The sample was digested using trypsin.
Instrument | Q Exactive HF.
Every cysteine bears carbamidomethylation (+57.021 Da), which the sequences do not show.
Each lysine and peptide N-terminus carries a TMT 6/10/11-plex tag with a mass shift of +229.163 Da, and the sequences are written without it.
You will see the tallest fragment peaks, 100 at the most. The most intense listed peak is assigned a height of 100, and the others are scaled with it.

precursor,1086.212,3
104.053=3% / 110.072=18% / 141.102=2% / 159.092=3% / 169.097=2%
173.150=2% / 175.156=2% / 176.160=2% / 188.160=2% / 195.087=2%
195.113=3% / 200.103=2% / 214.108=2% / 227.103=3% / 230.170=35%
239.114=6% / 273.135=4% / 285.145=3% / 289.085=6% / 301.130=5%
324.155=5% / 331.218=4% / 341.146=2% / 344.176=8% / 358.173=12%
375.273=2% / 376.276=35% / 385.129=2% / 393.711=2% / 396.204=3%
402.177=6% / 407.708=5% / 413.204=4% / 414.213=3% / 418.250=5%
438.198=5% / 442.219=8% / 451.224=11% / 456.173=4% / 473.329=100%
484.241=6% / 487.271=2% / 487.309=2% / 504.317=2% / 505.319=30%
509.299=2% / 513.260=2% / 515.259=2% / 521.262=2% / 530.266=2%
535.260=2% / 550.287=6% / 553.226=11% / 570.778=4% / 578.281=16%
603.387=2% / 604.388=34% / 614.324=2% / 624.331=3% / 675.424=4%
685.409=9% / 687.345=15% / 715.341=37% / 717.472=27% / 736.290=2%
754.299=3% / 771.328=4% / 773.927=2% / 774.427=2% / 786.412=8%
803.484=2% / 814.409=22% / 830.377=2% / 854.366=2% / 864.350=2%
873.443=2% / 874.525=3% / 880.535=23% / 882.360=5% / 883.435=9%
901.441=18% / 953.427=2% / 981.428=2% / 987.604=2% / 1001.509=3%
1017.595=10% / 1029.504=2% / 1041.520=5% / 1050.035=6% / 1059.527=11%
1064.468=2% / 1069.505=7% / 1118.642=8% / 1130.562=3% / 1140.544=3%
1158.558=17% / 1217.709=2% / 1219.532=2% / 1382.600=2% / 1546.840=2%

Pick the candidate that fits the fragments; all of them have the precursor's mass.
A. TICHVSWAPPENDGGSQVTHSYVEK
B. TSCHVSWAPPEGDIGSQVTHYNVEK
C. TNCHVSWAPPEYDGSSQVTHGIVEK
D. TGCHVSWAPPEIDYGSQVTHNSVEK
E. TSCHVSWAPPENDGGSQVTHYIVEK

TSCHVSWAPPENDGGSQVTHYIVEK, option E.

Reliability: 0.99
Explained peaks:
- 110.072: H immonium
- 141.102: internal AP-CO
- 159.092: W immonium
- 169.097: internal AP
- 195.113: internal PP
- 227.103: internal PE
- 230.170: cleaved tag
- 239.114: internal TH
- 273.135: internal HY-CO
- 301.130: internal HY
- 324.155: internal PPE
- 331.218: b1
- 341.146: internal PEN
- 358.173: b4^2
- 376.276: y1
- 385.129: internal SCH
- 402.177: internal THY
- 407.708: b5^2
- 414.213: internal HYI
- 418.250: b2
- 438.198: internal PPEN
- 442.219: b6-H2O^2
- 451.224: b6^2
- 456.173: internal PEND
- 487.309: y2-H2O
- 505.319: y2
- 509.299: y6^2
- 515.259: internal THYI
- 535.260: b7-H2O^2
- 550.287: a3
- 553.226: internal PPEND
- 570.778: b8-H2O^2
- 578.281: b3
- 604.388: y3
- 687.345: a4
- 715.341: b4
- 717.472: y4
- 773.927: y12^2
- 774.427: y12^2 M+1
- 786.412: a5
- 814.409: b5
- 873.443: a6
- 880.535: y5
- 883.435: b6-H2O
- 901.441: b6
- 1001.509: y16^2
- 1017.595: y6
- 1041.520: y17-NH3^2
- 1050.035: y17^2
- 1069.505: b7-H2O
- 1118.642: y7
- 1130.562: a8
- 1140.544: b8-H2O
- 1158.558: b8
- 1217.709: y8
- 1546.840: y12